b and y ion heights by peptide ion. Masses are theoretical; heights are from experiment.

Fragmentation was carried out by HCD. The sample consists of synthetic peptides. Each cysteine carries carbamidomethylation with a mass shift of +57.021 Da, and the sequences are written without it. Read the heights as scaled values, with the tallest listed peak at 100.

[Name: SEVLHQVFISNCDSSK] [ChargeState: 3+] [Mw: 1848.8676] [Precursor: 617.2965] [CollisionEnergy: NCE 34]
Product m/z	I	Ion
147.1128	8.0	y1
217.0819	37.0	b2
234.1448	9.0	y2
316.1503	9.0	b3
321.1768	22.0	y3
347.6796	8.0	b6^2
397.2138	6.0	b7^2
429.2344	1.0	b4
436.2038	16.0	y4
566.2933	16.0	b5
596.2344	24.0	y5
694.3519	48.0	b6
710.2774	27.0	y6
793.4203	55.0	b7
797.3094	100.0	y7
817.4037	2.0	y14^2
910.3935	30.0	y8
940.4887	30.0	b8
1053.5728	1.0	b9
1057.4619	17.0	y9
1156.5303	7.0	y10
1284.5889	5.0	y11

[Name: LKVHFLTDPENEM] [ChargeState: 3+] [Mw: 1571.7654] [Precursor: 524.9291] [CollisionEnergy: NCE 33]
Product m/z	I	Ion
150.0583	100.0	y1
242.1863	9.0	b2
279.1009	5.0	y2
313.1947	2.0	b5^2
341.2547	4.0	b3
369.7367	6.0	b6^2
393.1439	3.0	y3
420.2605	5.0	b7^2
477.7740	64.0	b8^2
526.3004	31.0	b9^2
590.8217	34.0	b10^2
625.3820	13.0	b5
647.8431	15.0	b11^2
712.3644	8.0	b12^2
738.4661	11.0	b6
839.5138	9.0	b7
954.5407	52.0	b8
1051.5935	2.0	b9
1180.6361	11.0	b10
1294.6790	2.0	b11

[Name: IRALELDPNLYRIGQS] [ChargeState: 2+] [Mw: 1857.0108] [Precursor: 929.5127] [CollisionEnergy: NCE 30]
Product m/z	I	Ion
270.1924	4.0	b2
341.2296	2.0	b3
454.3136	3.0	b4
560.3151	1.0	y5
583.3562	6.0	b5
696.4403	1.0	b6
723.3784	1.0	y6
727.9094	3.0	b12^2
811.4672	100.0	b7
876.9914	4.0	b15^2
908.5200	1.0	b8
1022.5629	2.0	b9
1047.5582	78.0	y9
1135.6470	1.0	b10
1162.5851	2.0	y10
1275.6692	3.0	y11
1588.8330	2.0	y14

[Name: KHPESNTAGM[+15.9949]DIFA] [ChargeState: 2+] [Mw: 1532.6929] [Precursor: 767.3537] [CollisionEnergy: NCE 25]
Product m/z	I	Ion
237.1234	35.0	y2
266.1612	20.0	b2
350.2074	2.0	y3
492.2565	5.0	b4
535.2402	9.0	b10^2
579.2885	2.0	b5
592.7537	100.0	b11^2
649.2957	99.0	b12^2
669.2913	2.0	y6
693.3315	4.0	b6
722.8299	64.0	b13^2
740.3284	2.0	y7
794.3792	5.0	b7
841.3760	2.0	y8
865.4163	13.0	b8
922.4377	3.0	b9
1069.4731	5.0	b10
1184.5001	13.0	b11
1268.5464	7.0	y12
1297.5841	15.0	b12

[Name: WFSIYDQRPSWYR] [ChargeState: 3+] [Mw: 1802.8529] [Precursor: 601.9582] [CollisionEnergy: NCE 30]
Product m/z	I	Ion
175.1190	4.0	y1
334.1550	5.0	b2
421.1870	2.0	b3
432.7274	1.0	y6^2
496.7567	56.0	y7^2
554.2701	4.0	y8^2
635.8018	15.0	y9^2
692.3439	17.0	y10^2
708.3464	6.0	y5
735.8599	100.0	y11^2
809.3940	48.0	y12^2

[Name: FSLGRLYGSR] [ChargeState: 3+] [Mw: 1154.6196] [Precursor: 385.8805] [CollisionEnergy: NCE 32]
Product m/z	I	Ion
175.1190	13.0	y1
235.1077	4.0	b2
319.1725	7.0	y3
376.2141	2.0	y6^2
404.7249	21.0	y7^2
461.2669	50.0	y8^2
482.2358	11.0	y4
504.7829	100.0	y9^2
595.3198	11.0	y5

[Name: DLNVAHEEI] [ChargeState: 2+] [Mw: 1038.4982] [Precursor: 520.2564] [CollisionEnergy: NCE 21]
Product m/z	I	Ion
132.1019	27.0	y1
229.1183	48.0	b2
343.1612	37.0	b3
406.2009	11.0	y7^2
442.2296	17.0	b4
454.7090	16.0	b8^2
462.7429	5.0	y8^2
513.2667	1.0	b5
527.2460	10.0	y4
598.2831	58.0	y5
650.3256	3.0	b6
697.3515	30.0	y6
779.3682	5.0	b7
811.3945	100.0	y7
908.4108	41.0	b8

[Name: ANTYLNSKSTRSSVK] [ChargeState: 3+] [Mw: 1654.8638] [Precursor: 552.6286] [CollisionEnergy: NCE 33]
Product m/z	I	Ion
147.1128	17.0	y1
186.0873	36.0	b2
246.1812	3.0	y2
287.1350	15.0	b3
333.2133	1.0	y3
382.7167	3.0	y7^2
420.2453	2.0	y4
446.7642	4.0	y8^2
490.2802	12.0	y9^2
547.3016	57.0	y10^2
576.3464	1.0	y5
603.8437	97.0	y11^2
677.3940	6.0	y6
685.3754	79.0	y12^2
705.8522	2.0	b13^2
735.8992	100.0	y13^2
755.3864	1.0	b14^2
764.4261	19.0	y7
792.9207	19.0	y14^2
892.5211	7.0	y8
979.5531	9.0	y9
1093.5961	10.0	y10
1206.6801	4.0	y11

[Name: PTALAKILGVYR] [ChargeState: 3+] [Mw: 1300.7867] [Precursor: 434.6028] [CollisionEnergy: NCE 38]
Product m/z	I	Ion
175.1190	33.0	y1
199.1077	17.0	b2
270.1448	36.0	b3
338.1823	11.0	y2
348.2262	2.0	b7^2
383.2289	19.0	b4
424.7713	5.0	y7^2
437.2507	9.0	y3
454.2660	9.0	b5
460.2898	2.0	y8^2
494.2722	96.0	y4
516.8318	1.0	y9^2
552.3504	1.0	y10^2
582.3610	3.0	b6
607.3562	100.0	y5
695.4450	1.0	b7
720.4403	47.0	y6
848.5353	18.0	y7
919.5724	20.0	y8
1032.6564	4.0	y9

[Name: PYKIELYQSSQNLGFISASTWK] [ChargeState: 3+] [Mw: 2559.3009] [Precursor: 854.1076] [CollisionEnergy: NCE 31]
Product m/z	I	Ion
147.1128	35.3	y1
261.1234	14.7	b2
333.1921	20.6	y2
389.2183	17.7	b3
434.2398	11.8	y3
502.3024	8.8	b4
518.2791	11.8	b8^2
521.2719	20.6	y4
631.3450	11.8	b5
669.3405	8.8	b11^2
679.3409	47.1	y6
744.4291	20.6	b6
782.9039	11.8	b13^2
792.4250	35.3	y7
811.4147	14.7	b14^2
939.4935	23.5	y8
996.5149	100.0	y9
1020.5255	11.8	b18^2
1035.5509	14.7	b8
1064.0415	8.8	b19^2
1109.5990	20.6	y10
1122.5830	14.7	b9
1223.6418	14.7	y11
1337.6736	14.7	b11
1351.7004	11.8	y12
1525.7645	11.8	y14